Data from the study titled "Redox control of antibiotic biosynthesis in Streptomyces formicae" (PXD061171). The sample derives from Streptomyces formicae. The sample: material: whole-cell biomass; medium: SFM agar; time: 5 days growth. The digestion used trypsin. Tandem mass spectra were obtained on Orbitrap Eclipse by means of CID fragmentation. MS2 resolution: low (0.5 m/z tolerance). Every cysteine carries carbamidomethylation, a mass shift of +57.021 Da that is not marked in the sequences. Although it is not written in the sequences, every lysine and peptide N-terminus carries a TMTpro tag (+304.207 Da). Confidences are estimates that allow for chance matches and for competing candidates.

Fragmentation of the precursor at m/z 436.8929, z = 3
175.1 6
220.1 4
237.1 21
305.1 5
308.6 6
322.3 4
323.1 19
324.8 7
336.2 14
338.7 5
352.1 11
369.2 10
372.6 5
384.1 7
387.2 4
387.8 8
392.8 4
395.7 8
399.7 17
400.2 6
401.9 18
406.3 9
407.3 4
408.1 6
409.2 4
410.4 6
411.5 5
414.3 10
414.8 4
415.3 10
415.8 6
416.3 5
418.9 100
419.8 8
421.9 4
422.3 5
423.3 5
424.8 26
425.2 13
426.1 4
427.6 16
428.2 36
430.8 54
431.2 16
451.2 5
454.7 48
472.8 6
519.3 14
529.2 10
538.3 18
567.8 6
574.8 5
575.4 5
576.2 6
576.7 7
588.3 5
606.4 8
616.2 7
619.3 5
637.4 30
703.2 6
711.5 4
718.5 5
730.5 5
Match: TLSSSCGHR
Conf.: very high, 99%
Modifications: only the fixed ones
Elemental formula: C46[13C]7H90N16[15N]2O18S
Calculated mass: 1307.6577 Da
Explained intensity: 20%
Protein's organism: Streptomyces formicae
Neutral mass: 1307.657 Da
Explained peaks: 175.1 is y1+, 308.6 is y5++, 352.1 is y6++ or y3-NH3+, 369.2 is y3+, 395.7 is y7++, 406.3 is b1+, 430.8 is prec-H2O+++, 519.3 is b2+, 529.2 is y4+, 606.4 is b3+, 616.2 is y5+, 703.2 is y6+